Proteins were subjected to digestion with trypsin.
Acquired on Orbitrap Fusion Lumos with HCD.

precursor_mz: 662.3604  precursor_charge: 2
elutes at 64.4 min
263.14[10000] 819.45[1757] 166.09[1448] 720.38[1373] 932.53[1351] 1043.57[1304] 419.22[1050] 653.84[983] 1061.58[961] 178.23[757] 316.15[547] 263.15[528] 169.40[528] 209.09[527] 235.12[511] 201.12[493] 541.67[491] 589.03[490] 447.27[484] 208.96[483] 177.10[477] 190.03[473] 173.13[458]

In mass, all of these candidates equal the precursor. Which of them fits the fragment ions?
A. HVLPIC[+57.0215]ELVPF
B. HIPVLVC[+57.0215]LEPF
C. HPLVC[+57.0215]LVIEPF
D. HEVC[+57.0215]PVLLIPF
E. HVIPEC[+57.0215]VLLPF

HPLVC[+57.0215]LVIEPF, labeled C. Matched b and y ions by option: 5 for A, 6 for B, 8 for C, 3 for D and 4 for E.

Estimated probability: 99%
Matched peaks: 166.09 y1; 235.12 b2; 263.14 y2; 447.27 b4; 653.84 precursor-NH3 2+; 720.38 b6; 819.45 b7; 932.53 b8; 1043.57 b9-H2O; 1061.58 b9